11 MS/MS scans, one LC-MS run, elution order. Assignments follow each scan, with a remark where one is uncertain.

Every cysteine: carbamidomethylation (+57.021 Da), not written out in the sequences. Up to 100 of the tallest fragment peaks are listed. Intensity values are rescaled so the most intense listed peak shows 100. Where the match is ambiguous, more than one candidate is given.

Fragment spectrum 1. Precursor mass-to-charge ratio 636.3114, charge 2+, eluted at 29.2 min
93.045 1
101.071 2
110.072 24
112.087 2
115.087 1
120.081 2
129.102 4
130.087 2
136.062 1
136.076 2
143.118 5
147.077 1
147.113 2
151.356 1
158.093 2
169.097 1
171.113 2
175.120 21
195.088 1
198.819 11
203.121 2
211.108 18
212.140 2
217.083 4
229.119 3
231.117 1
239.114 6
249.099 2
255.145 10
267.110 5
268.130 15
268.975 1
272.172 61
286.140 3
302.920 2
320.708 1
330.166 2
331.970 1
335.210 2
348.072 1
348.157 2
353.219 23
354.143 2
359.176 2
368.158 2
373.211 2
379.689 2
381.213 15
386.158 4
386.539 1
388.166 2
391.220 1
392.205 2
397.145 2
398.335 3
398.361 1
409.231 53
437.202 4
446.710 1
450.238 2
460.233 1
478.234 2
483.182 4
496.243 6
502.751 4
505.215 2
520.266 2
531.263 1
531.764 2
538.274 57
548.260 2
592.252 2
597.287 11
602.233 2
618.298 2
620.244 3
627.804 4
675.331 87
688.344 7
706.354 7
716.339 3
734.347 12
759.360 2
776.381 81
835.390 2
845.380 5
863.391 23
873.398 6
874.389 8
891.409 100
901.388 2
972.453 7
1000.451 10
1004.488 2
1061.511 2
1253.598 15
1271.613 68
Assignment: LN(-17.03)GIDTHEHPR [75%]; or other [25%]
Labelled peaks:
175.12  y1
272.17  y2
409.23  y3
538.27  y4
675.33  y5
776.38  y6
891.41  y7
1004.49  y8
502.75  y8 2+
1061.51  y9
531.26  y9 2+
211.11  b2
268.13  b3
381.21  b4
496.24  b5
597.29  b6
734.35  b7
863.39  b8
1000.45  b9
158.09  y1-NH3
255.15  y2-NH3
391.22  y3-H2O
392.21  y3-NH3
520.27  y4-H2O
759.36  y6-NH3
379.69  y6-H2O 2+
873.40  y7-H2O
874.39  y7-NH3
437.20  y7-H2O 2+
478.23  b5-H2O
716.34  b7-H2O
845.38  b8-H2O
353.22  a4
706.35  a7
835.39  a8
972.45  a9
627.80  parent-NH3 2+
1271.61  parent
143.12  internal GI-CO
171.11  internal GI
217.08  internal DT
229.12  internal ID
239.11  internal TH
249.10  internal HE-H2O
267.11  internal HE
286.14  internal GID
330.17  internal IDT
354.14  internal DTH
368.16  internal THE
483.18  internal DTHE
505.22  internal THEH
110.07  Imm-H
112.09  Imm-R-NH3

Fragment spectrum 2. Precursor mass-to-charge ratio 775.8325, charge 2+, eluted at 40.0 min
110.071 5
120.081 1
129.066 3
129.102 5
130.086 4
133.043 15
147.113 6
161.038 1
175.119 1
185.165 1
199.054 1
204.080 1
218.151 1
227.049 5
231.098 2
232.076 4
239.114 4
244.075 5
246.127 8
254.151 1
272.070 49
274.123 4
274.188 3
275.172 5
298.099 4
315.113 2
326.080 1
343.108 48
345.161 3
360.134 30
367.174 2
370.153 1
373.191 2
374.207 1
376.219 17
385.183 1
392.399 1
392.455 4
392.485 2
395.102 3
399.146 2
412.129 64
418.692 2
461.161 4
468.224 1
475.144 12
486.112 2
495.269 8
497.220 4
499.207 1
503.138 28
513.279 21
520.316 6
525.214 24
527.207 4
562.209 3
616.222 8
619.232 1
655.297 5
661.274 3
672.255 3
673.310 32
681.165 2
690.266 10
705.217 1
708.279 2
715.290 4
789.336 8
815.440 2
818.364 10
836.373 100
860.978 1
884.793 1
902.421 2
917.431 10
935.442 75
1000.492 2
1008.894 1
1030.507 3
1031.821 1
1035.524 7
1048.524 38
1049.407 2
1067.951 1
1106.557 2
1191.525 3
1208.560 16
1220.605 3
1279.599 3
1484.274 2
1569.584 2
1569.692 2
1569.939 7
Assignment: CQ(-17.03)ACLVYCHTGAK [90%]
Monoisotopic mass: 1549.6476 Da
Precursor error: +1.8 ppm
Labelled peaks:
147.11  y1
218.15  y2
275.17  y3
376.22  y4
513.28  y5
673.31  y6
836.37  y7
418.69  y7 2+
935.44  y8
468.22  y8 2+
1048.52  y9
1208.56  y10
1279.60  y11
272.07  b2
343.11  b3
503.14  b4
616.22  b5
715.29  b6
129.10  y1-H2O
130.09  y1-NH3
495.27  y5-H2O
655.30  y6-H2O
818.36  y7-H2O
917.43  y8-H2O
1030.51  y9-H2O
1191.53  y10-NH3
326.08  b3-NH3
486.11  b4-NH3
133.04  a1
244.08  a2
315.11  a3
475.14  a4
129.07  internal GA
204.08  internal AC-CO
232.08  internal AC
239.11  internal HT
246.13  internal CL-CO
274.12  internal CL
298.10  internal CH
345.16  internal ACL
367.17  internal HTGA
373.19  internal CLV
399.15  internal CHT
461.16  internal YCH
562.21  internal YCHT
110.07  Imm-H

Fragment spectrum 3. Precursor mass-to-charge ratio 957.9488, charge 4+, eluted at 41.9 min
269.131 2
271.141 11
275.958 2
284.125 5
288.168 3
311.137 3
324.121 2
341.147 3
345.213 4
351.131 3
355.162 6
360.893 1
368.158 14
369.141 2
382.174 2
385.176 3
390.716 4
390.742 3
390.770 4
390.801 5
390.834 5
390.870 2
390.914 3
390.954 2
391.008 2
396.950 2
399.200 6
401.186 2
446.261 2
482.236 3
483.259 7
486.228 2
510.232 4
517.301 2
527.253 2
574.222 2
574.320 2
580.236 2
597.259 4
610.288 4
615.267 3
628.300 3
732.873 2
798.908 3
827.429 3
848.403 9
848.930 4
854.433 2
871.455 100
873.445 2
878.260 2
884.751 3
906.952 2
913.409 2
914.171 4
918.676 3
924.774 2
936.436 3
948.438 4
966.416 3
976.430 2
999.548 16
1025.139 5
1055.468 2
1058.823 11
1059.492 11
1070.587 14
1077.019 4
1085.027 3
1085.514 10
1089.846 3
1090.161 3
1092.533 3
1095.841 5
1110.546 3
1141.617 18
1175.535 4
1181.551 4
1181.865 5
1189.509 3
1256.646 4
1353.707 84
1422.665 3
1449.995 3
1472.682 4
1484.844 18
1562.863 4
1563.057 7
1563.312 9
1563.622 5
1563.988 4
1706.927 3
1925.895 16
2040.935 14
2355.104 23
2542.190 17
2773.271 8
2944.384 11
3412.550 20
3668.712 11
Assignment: AAQQQQTETATEWWKDN(+0.98)DTNQPDAAKPAEQTTPK [55%]; or AAQQQQTETATEWWKDNDTNQPDAAKPAEQTTPK as its M+1 isotope [15%]; or AAQQQQTETATEWWKDNDTN(+0.98)QPDAAKPAEQTTPK [5%]; or other [25%]
Labelled peaks (first sequence):
345.21  y3
446.26  y4
574.32  y5
871.46  y8
999.55  y9
1070.59  y10
1141.62  y11
1256.65  y12
1353.71  y13
848.93  y16 2+
1085.51  y20 2+
2542.19  y22
924.77  y24 3+
948.44  y25 3+
2944.38  y26
1472.68  y26 2+
1025.14  y27 3+
1058.82  y28 3+
271.14  b3
399.20  b4
527.25  b5
854.43  y8-NH3
732.87  y14-NH3 2+
3412.55  y30-H2O
3668.71  y32-H2O
382.17  b4-NH3
510.23  b5-NH3
284.13  internal PDA
341.15  internal QPD
355.16  internal PDAA
483.26  internal PDAAK
486.23  internal QQQT

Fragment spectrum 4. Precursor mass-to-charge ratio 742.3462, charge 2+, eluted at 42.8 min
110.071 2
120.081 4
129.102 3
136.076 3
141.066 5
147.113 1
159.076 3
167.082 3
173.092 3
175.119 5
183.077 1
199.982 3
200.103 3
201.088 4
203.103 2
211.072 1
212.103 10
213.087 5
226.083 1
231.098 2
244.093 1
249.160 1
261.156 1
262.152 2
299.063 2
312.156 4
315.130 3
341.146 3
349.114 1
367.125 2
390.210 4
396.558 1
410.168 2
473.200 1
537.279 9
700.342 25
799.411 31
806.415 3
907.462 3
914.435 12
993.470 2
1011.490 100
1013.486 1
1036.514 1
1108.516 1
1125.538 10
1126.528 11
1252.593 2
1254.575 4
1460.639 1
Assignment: GTAQ(+0.98)NPDVYFQSR [50%]; or GTAQN(+0.98)PDVYFQSR [50%]
Labelled peaks (first sequence):
175.12  y1
262.15  y2
390.21  y3
537.28  y4
700.34  y5
799.41  y6
914.44  y7
1011.49  y8
1125.54  y9
1254.58  y10
159.08  b2
473.20  b5
1108.52  y9-NH3
141.07  b2-H2O
212.10  b3-H2O
341.15  b4-H2O
173.09  internal TA
201.09  internal AQ(+0.98)
213.09  internal PD
244.09  internal Q(+0.98)N
312.16  internal PDV
315.13  internal AQ(+0.98)N
120.08  Imm-F
136.08  Imm-Y

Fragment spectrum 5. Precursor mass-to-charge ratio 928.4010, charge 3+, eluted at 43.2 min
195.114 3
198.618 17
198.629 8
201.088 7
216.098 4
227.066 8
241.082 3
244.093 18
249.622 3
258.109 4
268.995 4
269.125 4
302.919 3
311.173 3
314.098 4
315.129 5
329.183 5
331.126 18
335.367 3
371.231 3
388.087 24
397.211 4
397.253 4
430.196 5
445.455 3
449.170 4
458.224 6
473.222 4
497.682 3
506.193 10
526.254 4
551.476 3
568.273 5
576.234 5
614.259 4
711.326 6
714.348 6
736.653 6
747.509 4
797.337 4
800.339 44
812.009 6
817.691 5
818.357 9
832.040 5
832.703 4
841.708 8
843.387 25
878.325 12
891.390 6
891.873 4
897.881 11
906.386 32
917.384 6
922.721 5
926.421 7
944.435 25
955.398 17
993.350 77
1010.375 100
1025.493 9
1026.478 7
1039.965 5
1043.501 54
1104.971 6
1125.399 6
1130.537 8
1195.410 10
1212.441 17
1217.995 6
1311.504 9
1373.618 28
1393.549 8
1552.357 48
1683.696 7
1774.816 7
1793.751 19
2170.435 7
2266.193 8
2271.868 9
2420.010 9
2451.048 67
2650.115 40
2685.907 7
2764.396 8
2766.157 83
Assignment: KAEEQQETVSQDVVSDPVAEENAEN plus a calcium ion in place of two protons (+37.947 Da), site not determined [90%]
Labelled peaks:
576.23  y5
1125.40  y10
1212.44  y11
1311.50  y12
329.18  b3
458.22  b4
714.35  b6
843.39  b7
944.44  b8
1043.50  b9
1130.54  b10
1373.62  b12
906.39  b16 2+
1039.97  b19 2+
2451.05  b22
244.09  y2-H2O
315.13  y3-H2O
955.40  y9-NH3
1195.41  y11-NH3
1393.55  y13-NH3
311.17  b3-H2O
568.27  b5-H2O
926.42  b8-H2O
1025.49  b9-H2O
1026.48  b9-NH3
1793.75  b16-H2O
897.88  b16-NH3 2+
922.72  parent-NH3 3+
331.13  internal SQD
397.21  internal PVAE
430.20  internal VSQD
526.25  internal PVAEE

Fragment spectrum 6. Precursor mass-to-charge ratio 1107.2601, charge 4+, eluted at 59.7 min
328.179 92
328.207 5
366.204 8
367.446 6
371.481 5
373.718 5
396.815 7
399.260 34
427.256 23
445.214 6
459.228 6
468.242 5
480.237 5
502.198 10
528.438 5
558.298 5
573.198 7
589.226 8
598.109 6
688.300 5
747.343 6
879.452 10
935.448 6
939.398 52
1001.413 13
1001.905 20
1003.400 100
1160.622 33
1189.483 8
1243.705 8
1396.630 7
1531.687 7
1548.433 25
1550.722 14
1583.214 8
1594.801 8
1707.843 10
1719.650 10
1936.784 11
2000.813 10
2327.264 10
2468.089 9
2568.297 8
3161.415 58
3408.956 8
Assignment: VLDVMGTDGEFVPCLHSVGKPLAPGQTDEGQWPCADM(+15.99)EHK as its M+2 isotope [60%]; or other [40%]
Labelled peaks:
1003.40  y8
502.20  y8 2+
1189.48  y9
1719.65  y14
1001.41  y17 2+
2468.09  y22
3161.42  y28
427.26  b4
558.30  b5
939.40  y8-CH4SO
399.26  a4
459.23  internal LDVM

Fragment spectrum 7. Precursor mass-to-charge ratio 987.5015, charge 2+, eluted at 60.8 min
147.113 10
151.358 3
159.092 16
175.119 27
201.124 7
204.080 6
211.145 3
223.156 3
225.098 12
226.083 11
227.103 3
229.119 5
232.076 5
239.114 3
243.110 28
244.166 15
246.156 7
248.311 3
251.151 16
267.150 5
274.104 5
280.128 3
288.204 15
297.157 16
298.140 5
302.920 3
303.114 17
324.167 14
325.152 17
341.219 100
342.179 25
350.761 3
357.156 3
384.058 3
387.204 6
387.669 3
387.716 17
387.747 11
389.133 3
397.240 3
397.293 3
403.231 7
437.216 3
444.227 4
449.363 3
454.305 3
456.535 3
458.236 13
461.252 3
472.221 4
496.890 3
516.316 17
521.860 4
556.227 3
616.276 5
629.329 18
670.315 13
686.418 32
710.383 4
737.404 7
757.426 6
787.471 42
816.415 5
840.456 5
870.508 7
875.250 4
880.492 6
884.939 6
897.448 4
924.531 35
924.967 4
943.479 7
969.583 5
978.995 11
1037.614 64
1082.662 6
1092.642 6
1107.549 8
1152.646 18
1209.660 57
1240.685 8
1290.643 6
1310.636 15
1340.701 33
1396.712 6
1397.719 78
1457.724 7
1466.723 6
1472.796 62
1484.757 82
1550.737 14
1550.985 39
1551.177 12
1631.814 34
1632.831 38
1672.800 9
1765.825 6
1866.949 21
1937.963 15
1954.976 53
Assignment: QNVFSGMGDLHTGIILDR as its M+1 isotope [99%]
Monoisotopic mass: 1971.9836 Da
Labelled peaks:
175.12  y1
403.23  y3
516.32  y4
686.42  y6
787.47  y7
924.53  y8
1037.61  y9
1152.65  y10
1209.66  y11
1340.70  y12
1397.72  y13
1484.76  y14
1631.81  y15
816.42  y15 2+
243.11  b2
342.18  b3
225.10  b2-H2O
226.08  b2-NH3
324.17  b3-H2O
325.15  b3-NH3
472.22  b4-NH3
616.28  b6-NH3
201.12  internal DL-CO
223.16  internal LH-CO
229.12  internal DL
239.11  internal HT
251.15  internal LH

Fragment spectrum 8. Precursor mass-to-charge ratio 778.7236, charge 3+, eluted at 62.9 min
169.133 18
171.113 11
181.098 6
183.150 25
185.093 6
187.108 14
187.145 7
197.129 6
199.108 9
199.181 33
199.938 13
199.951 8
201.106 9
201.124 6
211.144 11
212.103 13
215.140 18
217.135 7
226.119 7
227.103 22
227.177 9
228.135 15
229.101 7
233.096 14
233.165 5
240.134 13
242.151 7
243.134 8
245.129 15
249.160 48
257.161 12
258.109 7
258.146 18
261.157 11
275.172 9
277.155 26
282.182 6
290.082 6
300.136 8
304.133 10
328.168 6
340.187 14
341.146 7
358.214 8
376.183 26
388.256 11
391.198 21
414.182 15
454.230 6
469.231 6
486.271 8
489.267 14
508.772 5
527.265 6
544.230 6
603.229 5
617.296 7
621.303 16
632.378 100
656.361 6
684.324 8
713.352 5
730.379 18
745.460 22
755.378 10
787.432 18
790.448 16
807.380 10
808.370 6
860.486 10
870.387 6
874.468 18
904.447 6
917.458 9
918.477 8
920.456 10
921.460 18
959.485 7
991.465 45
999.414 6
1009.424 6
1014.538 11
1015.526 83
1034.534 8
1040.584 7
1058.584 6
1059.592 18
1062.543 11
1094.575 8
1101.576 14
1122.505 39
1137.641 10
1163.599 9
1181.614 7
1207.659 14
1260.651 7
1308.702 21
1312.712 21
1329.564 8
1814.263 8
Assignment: YLNPEIEQSPTSN(+0.98)DIPFIQK [95%]
Monoisotopic mass: 2333.1427 Da
Precursor error: +2.7 ppm
Labelled peaks:
275.17  y2
388.26  y3
632.38  y5
745.46  y6
860.49  y7
1062.54  y9
1163.60  y10
1260.65  y11
277.16  b2
391.20  b3
617.30  b5
730.38  b6
257.16  y2-H2O
258.15  y2-NH3
713.35  b6-NH3
249.16  a2
340.19  internal PEI
341.15  internal NPE
358.21  internal IPF
454.23  internal LNPE
469.23  internal PEIE
486.27  internal PFIQ
684.32  internal PEIEQS

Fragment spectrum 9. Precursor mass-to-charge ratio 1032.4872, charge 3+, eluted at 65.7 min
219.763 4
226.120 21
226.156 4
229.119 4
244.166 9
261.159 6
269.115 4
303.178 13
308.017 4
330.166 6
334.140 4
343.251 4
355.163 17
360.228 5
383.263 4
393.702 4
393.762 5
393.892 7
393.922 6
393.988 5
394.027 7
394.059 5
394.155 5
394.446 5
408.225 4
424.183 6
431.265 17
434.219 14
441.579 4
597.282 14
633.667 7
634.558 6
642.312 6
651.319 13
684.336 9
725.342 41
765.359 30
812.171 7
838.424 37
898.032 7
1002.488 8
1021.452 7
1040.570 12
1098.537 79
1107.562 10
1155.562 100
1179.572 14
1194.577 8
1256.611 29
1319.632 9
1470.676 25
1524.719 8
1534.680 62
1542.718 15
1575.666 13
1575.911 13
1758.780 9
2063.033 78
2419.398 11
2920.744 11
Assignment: KDM(+15.99)LFNPQESLSFN(+0.98)GNTGPYLQYMGAR [50%]; or KDM(+15.99)LFNPQESLSFNGNTGPYLQYMGAR as its M+1 isotope [30%]; or KDM(+15.99)LFNPQESLSFNGN(+0.98)TGPYLQYMGAR [5%]
Labelled peaks (first sequence):
303.18  y3
434.22  y4
597.28  y5
725.34  y6
838.42  y7
1098.54  y9
1155.56  y10
1256.61  y11
651.32  b5
765.36  b6
1319.63  b11
1758.78  y16-H2O
226.12  b2-H2O
261.16  internal LF
330.17  internal ESL
355.16  internal PQE
642.31  internal PQESLS

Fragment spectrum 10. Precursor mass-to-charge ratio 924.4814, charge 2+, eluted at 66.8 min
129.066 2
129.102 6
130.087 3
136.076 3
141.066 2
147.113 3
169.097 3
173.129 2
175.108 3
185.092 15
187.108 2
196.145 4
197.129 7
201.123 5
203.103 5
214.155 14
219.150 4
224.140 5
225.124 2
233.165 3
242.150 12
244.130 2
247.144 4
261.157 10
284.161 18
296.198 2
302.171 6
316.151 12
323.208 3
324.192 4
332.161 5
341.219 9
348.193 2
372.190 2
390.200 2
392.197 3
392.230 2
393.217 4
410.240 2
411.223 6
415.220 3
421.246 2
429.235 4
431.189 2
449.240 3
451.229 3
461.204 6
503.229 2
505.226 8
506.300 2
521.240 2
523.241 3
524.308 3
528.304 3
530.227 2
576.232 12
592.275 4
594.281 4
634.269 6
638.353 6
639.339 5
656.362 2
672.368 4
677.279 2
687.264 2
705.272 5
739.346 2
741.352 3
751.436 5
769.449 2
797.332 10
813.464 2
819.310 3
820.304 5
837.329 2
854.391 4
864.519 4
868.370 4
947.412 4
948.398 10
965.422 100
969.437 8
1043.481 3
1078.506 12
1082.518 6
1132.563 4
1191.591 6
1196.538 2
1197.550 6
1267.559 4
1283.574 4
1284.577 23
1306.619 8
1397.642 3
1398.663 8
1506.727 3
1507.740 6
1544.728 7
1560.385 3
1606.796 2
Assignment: QLVSLDLIPAYEDENK as its M+1 isotope [99%]
Monoisotopic mass: 1845.9360 Da
Labelled peaks:
147.11  y1
261.16  y2
390.20  y3
505.23  y4
634.27  y5
797.33  y6
868.37  y7
965.42  y8
1078.51  y9
1191.59  y10
1306.62  y11
1506.73  y13
242.15  b2
341.22  b3
656.36  b6
769.45  b7
129.10  y1-H2O
130.09  y1-NH3
244.13  y2-NH3
372.19  y3-H2O
947.41  y8-H2O
948.40  y8-NH3
224.14  b2-H2O
225.12  b2-NH3
323.21  b3-H2O
324.19  b3-NH3
410.24  b4-H2O
411.22  b4-NH3
524.31  b5-NH3
638.35  b6-H2O
639.34  b6-NH3
751.44  b7-H2O
864.52  b8-H2O
214.16  a2
169.10  internal PA
173.13  internal SL-CO
187.11  internal VS
201.12  internal SL
316.15  internal SLD
332.16  internal PAY
415.22  internal VSLD
429.24  internal SLDL
461.20  internal PAYE
576.23  internal PAYED
705.27  internal PAYEDE
136.08  Imm-Y
1507.74  y13 M+1

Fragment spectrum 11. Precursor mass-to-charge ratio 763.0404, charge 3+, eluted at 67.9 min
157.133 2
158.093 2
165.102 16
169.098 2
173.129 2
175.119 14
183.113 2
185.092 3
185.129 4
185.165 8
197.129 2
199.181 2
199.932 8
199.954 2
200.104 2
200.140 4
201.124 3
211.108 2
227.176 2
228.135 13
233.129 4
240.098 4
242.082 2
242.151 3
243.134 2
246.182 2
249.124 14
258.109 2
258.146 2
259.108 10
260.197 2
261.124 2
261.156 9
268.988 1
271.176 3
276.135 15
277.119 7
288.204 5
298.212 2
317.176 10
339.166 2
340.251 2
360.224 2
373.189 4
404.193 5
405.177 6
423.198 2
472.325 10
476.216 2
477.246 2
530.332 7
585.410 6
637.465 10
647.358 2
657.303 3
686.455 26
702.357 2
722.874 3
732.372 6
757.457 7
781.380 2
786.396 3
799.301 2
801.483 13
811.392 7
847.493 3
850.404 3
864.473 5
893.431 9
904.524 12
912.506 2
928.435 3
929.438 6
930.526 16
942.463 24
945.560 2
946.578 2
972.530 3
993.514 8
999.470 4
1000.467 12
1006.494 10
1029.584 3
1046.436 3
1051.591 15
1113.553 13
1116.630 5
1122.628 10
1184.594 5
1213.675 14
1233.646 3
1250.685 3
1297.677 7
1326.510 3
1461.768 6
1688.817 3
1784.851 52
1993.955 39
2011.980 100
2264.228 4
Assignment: FQQVYCPEPSVEDTIAILR, carrying a sodium ion in place of a proton (+21.982 Da) at an undetermined site [90%]
Labelled peaks:
175.12  y1
288.20  y2
472.33  y4
585.41  y5
686.46  y6
801.48  y7
930.53  y8
1116.63  y10
1213.68  y11
1461.77  y13
811.39  y14 2+
1784.85  y15
942.46  y16 2+
2011.98  y17
1006.49  y17 2+
276.14  b2
404.19  b3
158.09  y1-NH3
271.18  y2-NH3
722.87  y13-NH3 2+
1993.96  y17-H2O
259.11  b2-NH3
157.13  internal IA-CO
185.09  internal PS
185.13  internal IA
199.18  internal IL-CO
200.14  internal QV-CO
227.18  internal IL
228.14  internal QV
298.21  internal IAI

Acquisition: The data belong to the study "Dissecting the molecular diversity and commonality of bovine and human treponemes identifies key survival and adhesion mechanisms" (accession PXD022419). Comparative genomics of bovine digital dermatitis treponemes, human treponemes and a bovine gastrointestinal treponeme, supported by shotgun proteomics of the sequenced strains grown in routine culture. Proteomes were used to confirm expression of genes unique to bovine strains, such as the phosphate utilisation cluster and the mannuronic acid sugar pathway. Protein cleavage by trypsin. Data acquired on Q Exactive.